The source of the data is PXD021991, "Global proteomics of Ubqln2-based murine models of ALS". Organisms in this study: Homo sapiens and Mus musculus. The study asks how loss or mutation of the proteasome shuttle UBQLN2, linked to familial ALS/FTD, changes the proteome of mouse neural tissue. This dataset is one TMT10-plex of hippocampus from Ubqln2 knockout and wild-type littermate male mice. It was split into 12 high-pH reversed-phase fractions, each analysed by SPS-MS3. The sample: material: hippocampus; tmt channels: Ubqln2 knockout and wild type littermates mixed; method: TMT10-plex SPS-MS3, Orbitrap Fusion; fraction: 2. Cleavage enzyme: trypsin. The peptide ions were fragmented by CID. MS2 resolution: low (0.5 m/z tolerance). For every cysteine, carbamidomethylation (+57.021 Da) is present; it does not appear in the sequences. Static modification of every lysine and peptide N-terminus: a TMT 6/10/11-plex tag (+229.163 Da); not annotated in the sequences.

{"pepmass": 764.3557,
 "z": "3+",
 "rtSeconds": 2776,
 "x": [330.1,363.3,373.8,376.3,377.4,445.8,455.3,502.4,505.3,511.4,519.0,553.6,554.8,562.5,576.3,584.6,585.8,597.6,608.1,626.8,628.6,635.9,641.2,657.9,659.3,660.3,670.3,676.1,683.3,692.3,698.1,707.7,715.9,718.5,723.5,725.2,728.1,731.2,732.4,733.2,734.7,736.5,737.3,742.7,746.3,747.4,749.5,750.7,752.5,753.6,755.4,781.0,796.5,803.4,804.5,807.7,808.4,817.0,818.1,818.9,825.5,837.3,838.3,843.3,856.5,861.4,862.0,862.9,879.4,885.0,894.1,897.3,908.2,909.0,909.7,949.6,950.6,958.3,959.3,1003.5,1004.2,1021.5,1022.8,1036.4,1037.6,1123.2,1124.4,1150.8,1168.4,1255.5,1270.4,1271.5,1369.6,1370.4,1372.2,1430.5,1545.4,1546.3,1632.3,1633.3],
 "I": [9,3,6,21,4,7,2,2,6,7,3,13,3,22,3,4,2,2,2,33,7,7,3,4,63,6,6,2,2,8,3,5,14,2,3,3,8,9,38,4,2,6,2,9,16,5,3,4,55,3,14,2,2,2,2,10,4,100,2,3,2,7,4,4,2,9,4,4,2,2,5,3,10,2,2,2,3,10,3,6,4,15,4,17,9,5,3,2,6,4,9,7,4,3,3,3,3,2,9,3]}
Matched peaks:
817.0  b12^2+
659.3  y4
626.8  b9-H2O^2+
562.5  b8^2+ or y3
376.3  y1
1036.4  b7
746.3  y5
1021.5  y7
715.9  b10^2+
958.3  b15^2+
807.7  b12-H2O^2+
908.2  b6
1037.6  b7 isotope
861.4  y6
330.1  y4^2+
1270.4  b9
692.3  y10^2+
728.1  y11^2+
635.9  b9^2+
837.3  b5
1271.5  b9 isotope
1168.4  y8
1003.5  y7-H2O
505.3  y2
660.3  y4 isotope
747.4  y5 isotope
377.4  y1 isotope
1255.5  y9
838.3  b5 isotope
1430.5  b10
608.1  b3
Best candidate: SMCQTAQSFCDSPGEK
Est. probability: 0.99
Could also be: -
Molecular formula: C88[13C]8H153N23[15N]2O33S3
Theoretical neutral mass: 2290.0434 Da
Backbone bonds with an ion: 11 of 15